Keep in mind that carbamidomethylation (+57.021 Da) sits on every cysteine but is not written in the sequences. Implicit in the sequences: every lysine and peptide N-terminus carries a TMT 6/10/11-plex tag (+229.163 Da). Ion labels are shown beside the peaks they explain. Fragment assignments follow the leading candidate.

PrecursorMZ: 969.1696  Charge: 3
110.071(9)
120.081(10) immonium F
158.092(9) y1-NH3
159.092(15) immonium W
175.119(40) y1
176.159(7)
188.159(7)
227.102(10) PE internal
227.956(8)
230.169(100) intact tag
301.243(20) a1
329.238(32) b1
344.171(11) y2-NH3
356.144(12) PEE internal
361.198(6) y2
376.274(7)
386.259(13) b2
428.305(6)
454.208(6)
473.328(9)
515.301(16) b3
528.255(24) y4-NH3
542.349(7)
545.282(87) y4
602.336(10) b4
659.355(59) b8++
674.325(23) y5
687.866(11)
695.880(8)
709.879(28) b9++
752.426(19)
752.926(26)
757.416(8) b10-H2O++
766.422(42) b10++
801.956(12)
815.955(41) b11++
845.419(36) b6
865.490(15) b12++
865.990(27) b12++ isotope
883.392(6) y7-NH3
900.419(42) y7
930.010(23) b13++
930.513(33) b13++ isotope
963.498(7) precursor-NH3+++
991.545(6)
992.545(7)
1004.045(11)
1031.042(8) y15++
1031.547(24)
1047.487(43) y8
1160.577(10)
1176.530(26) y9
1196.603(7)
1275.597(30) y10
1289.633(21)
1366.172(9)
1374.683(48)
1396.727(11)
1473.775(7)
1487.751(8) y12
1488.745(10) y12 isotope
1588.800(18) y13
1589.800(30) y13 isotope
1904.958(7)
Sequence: VGESQDKDTLVVEFPEEPSWR [99%]
Modifications: only the fixed ones; Formula: C124[13C]8H203N29[15N]2O42; Calculated mass: 2904.4911 Da; Precursor error: -1.4 ppm; Explained intensity: 76%; Bond coverage: 16 of 20; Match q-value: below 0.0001

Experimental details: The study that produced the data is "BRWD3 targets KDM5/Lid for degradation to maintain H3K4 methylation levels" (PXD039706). Species: Drosophila melanogaster. The proteins were cleaved with trypsin. Tandem mass spectra were obtained on Orbitrap Fusion by means of HCD fragmentation.